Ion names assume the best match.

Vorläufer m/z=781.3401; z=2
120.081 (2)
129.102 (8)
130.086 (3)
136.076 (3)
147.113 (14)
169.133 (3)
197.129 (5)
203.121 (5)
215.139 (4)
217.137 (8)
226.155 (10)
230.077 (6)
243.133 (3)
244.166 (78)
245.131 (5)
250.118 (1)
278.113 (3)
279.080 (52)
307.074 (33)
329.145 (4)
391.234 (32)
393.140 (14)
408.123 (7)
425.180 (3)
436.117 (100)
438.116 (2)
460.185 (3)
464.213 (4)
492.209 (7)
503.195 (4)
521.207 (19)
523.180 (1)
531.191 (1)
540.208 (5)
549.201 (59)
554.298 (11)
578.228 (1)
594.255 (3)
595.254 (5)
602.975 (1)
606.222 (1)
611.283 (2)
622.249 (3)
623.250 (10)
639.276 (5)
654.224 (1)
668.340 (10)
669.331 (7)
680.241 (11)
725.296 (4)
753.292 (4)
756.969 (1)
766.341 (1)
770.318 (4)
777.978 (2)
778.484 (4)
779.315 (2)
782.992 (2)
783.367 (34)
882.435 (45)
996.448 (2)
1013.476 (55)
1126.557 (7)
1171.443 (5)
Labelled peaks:
120.081  imm(F)
129.102  y1-H2O
130.086  y1-NH3
136.076  imm(Y)
147.113  y1
215.139  EI-CO internal
217.137  IM-CO internal
226.155  y2-H2O
230.077  DN internal
243.133  EI internal
244.166  y2
245.131  IM internal
250.118  NY-CO internal
278.113  NY internal
279.080  a2
307.074  b2
329.145  VDN internal
391.234  y3
393.140  DNY internal
408.123  a3
425.180  NYF internal
436.117  b3
460.185  MVDN internal
492.209  VDNY internal
521.207  a4
531.191  b4-H2O
540.208  DNYF internal
549.201  b4
554.298  y4
668.340  y5
680.241  b5
766.341  y6-NH3
779.315  b6
783.367  y6
882.435  y7
996.448  y8-NH3
1013.476  y8
1126.557  y9
1171.443  b9
Best candidate: C[Pyro-carbamidomethyl]YEIMVDNYFPK
Certainty: 75%
Also possible: none found
Neutral mass: 1560.666 Da

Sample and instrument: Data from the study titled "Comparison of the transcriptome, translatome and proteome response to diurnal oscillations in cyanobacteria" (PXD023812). The origin of the sample is Synechocystis sp. PCC 6803 substr. GT-I. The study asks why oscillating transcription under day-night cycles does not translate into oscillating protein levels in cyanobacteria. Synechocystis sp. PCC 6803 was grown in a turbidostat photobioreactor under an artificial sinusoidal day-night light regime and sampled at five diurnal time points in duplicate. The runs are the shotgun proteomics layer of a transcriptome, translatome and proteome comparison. Sample conditions: strain: PCC 6803 substrain GT-I; material: cells; medium: BG-11; setting: turbidostat photobioreactor, artificial day-night light regime, 7% CO2. Digest: trypsin. Acquisition details: instrument Q Exactive HF, fragmentation HCD.